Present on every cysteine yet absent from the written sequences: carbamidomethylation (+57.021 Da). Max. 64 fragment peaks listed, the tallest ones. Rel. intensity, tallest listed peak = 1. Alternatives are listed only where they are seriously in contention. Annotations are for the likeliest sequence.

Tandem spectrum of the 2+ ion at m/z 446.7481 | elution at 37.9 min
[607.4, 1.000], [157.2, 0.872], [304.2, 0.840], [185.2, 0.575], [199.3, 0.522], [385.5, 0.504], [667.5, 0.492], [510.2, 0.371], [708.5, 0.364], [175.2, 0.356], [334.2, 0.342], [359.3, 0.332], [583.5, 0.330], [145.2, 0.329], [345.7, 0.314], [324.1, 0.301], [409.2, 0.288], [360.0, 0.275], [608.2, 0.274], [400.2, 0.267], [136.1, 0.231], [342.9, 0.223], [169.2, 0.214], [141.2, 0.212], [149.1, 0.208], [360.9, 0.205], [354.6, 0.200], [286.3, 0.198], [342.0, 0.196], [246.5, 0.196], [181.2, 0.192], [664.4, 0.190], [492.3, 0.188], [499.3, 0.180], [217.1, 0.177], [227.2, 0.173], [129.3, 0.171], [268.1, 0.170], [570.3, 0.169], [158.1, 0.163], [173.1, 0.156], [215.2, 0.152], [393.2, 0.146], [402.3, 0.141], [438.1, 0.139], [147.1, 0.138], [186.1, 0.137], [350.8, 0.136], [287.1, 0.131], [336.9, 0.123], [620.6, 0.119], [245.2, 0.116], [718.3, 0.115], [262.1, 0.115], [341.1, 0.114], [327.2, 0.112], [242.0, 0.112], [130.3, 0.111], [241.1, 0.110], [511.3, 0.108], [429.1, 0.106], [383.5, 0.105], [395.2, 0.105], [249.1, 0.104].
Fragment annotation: 157.2 [a(2)], 175.2 [y(1)], 185.2 [b(2)], 245.2 [y(2)-NH3], 262.1 [y(2)], 268.1 [b(3)-H2O], 286.3 [b(3)], 304.2 [y(5)++], 409.2 [y(3)], 492.3 [y(4)-H2O], 510.2 [y(4)], 511.3 [y(4) 13C], 607.4 [y(5)], 608.2 [y(5) 13C], 708.5 [y(6)]
Sequence: ALTPTFSR
Conf.: 0.99
Runners-up: none close
Calculated mass: 891.4814 Da
Matched intensity: 37%
Cleavages seen: 6 of 7
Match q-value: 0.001
From protein: NADH-quinone oxidoreductase subunit B (nuoB, A9W1N2)
Organism: Methylorubrum extorquens
Measured neutral mass: 891.482 Da
Residues whose order the peaks leave open: A1-L2

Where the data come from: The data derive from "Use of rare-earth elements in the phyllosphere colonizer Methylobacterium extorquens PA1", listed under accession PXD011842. Source organism: Methylorubrum extorquens PA1. Sample conditions: strain: PA1; material: bacterial cells. Peptides were generated by digestion with trypsin. Spectra were acquired by HCD fragmentation; the instrument was Orbitrap Fusion. Fragments were measured at unit resolution, so match them within 0.5 m/z.